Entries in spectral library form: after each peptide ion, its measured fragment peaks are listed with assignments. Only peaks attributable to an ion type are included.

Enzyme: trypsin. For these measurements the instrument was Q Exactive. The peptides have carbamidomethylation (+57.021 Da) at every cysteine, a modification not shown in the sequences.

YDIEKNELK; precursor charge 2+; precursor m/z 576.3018
129.102 23 y1-H2O
130.086 19 y1-NH3
136.076 100 Imm-Y
147.113 11 y1
201.123 9 internal DI-CO
215.137 2 internal IE-CO
216.097 2 internal NE-CO
229.119 2 internal DI
243.133 2 internal IE
244.094 4 internal NE
251.103 15 a2
260.197 10 y2
279.097 14 b2
357.174 2 internal NEL
371.234 3 y3-H2O
372.189 3 internal EKN
485.273 3 y4-H2O
503.282 4 y4
631.377 13 y5
760.412 14 y6
873.496 5 y7
988.524 5 y8
Estimated confidence: high

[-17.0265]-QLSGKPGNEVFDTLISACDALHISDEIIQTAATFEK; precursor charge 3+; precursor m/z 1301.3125
269.123 3 internal PGN
273.156 11 internal SGK
398.168 5 internal PGNE
423.224 9 y3
434.135 4 internal SACD
497.237 5 internal PGNEV
524.273 11 y4
595.309 13 y5
644.306 3 internal PGNEVF
666.349 11 y6
767.395 14 y7
877.415 3 b9-NH3
894.432 4 b9
895.451 16 y8
993.497 5 b10
1008.534 13 y9
1121.623 3 y10
1250.661 8 y11
1255.585 8 b12
1338.633 4 b13-H2O
1434.698 5 y13-H2O
1451.716 4 b14-H2O
1452.719 60 y13
1469.728 9 b14
1565.810 20 y14
1569.266 3 y28++
1582.801 7 b15
1583.813 10 b15 iso1
1685.830 5 y15-NH3
1702.875 22 y15
2162.052 5 y19
2200.052 13 b21
2319.118 9 b22-H2O
2337.115 26 b22
2652.247 10 b25
2781.298 20 b26
2909.418 7 y26
3008.487 22 y27
3405.677 55 y31
3901.912 100 parent
Estimated confidence: high

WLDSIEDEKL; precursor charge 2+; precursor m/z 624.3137
159.092 100 Imm-W
260.197 22 y2
272.176 55 a2
298.140 12 internal LDS-H2O
300.171 4 b2
312.155 3 internal SIE-H2O
316.151 3 internal LDS
330.166 8 internal SIE
371.228 7 y3-H2O
389.239 12 y3
445.193 8 internal DSIE
504.267 10 y4
615.303 4 b5
633.306 10 y5
833.421 4 y7
930.440 3 y8-H2O
931.430 3 y8-NH3
948.443 16 y8
1061.525 10 y9
Estimated confidence: high

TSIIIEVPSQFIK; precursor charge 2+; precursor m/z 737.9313
120.081 37 Imm-F
129.103 11 y1-H2O
130.087 9 y1-NH3
147.113 13 y1
171.077 8 b2-H2O
173.128 6 internal SI-CO
189.087 30 b2
199.180 27 internal II-CO
201.125 7 internal SI
227.176 13 internal II
284.161 85 b3-H2O
295.140 10 internal PSQ-H2O
302.172 26 b3
313.150 35 internal PSQ
407.263 9 y3
415.254 12 b4
460.217 40 internal PSQF
719.409 100 y6
Estimated confidence: high

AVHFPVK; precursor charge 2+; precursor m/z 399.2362
110.071 100 Imm-H
120.080 27 Imm-F
129.102 44 y1-H2O
130.086 40 y1-NH3
143.117 40 a2
147.112 43 y1
246.180 6 y2
290.160 9 b3-H2O
308.170 20 b3
343.234 26 y3
455.237 12 b4
490.299 11 y4
627.364 33 y5
Estimated confidence: high